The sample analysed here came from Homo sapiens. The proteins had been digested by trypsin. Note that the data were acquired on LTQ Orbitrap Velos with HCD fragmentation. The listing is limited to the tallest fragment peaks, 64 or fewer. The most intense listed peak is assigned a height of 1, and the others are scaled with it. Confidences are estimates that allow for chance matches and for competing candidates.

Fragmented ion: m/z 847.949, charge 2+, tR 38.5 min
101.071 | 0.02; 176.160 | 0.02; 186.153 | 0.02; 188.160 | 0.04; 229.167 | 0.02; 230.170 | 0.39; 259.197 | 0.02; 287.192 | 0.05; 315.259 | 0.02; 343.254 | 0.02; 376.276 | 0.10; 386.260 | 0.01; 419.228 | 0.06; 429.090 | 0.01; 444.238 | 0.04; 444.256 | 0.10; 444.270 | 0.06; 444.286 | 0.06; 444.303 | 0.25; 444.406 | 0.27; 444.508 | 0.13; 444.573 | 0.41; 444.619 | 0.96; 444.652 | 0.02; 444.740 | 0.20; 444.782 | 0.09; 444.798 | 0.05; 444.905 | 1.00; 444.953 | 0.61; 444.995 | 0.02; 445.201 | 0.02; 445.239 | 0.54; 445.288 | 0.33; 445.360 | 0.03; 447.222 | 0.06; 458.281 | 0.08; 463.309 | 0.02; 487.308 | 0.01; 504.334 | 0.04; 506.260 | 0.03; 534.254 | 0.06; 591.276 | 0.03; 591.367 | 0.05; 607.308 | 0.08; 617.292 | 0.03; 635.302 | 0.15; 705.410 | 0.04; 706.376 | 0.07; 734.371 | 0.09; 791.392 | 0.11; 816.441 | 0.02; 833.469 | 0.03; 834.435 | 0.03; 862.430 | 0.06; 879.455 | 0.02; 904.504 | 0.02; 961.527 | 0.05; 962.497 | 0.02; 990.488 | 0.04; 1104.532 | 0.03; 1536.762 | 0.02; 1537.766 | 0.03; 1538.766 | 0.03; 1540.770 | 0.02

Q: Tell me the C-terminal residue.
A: Lysine (K)

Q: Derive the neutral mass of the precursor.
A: 1693.883 Da = 2 × (m/z − 1.00728).

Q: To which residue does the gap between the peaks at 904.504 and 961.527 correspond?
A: Gap 57.023: glycine (G), residue mass 57.021.

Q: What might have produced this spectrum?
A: [TMT6plex]-GC[Carbamidomethyl]STVGAQNSQK[TMT6plex]
Probability correct: 99%

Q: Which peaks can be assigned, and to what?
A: [(376.28, "y1+"), (504.33, "y2+"), (591.37, "y3+"), (705.41, "y4+"), (833.47, "y5+"), (904.50, "y6+"), (961.53, "y7+"), (287.19, "b1+"), (447.22, "b2+"), (534.25, "b3+"), (635.30, "b4+"), (734.37, "b5+"), (791.39, "b6+"), (862.43, "b7+"), (990.49, "b8+"), (1104.53, "b9+"), (487.31, "y2-NH3+"), (816.44, "y5-NH3+"), (617.29, "b4-H2O+"), (259.20, "a1+"), (419.23, "a2+"), (506.26, "a3+"), (607.31, "a4+"), (706.38, "a5+"), (834.44, "a7+"), (962.50, "a8+"), (101.07, "imm Q"), (230.17, "tag ion")]

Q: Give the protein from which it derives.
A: CD177 antigen (CD177, Q8N6Q3), residues 264 to 275.

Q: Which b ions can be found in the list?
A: b1, b2, b3, b4, b5, b6, b7, b8 and b9.

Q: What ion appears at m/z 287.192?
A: The signal at m/z 287.192 is annotated b1+: the first residue (G), charge 1+.